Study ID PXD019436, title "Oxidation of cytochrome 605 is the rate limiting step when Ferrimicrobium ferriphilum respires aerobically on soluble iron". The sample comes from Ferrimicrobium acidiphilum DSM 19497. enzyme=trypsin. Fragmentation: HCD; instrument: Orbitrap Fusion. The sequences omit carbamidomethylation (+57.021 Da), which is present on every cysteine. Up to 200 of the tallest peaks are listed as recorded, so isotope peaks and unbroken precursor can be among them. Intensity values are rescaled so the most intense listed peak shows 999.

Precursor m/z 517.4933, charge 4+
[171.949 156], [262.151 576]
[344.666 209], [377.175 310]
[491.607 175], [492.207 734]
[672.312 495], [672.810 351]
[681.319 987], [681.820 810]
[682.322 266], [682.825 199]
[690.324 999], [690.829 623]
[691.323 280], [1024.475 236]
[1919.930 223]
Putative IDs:
#1 WREEGEVHPATSPVDN[Deamidated]SR | 0.60
Observed mass: 2065.944 Da
Fragment ions:
mz,ion
262.151,y2
344.666,y6^2
377.175,y3
492.207,y4
681.319,b12-H2O^2
681.820,b12-H2O^2 isotope
682.322,b12-H2O^2 2nd isotope
682.825,b12-H2O^2 3rd isotope
690.324,b12^2
690.829,b12^2 isotope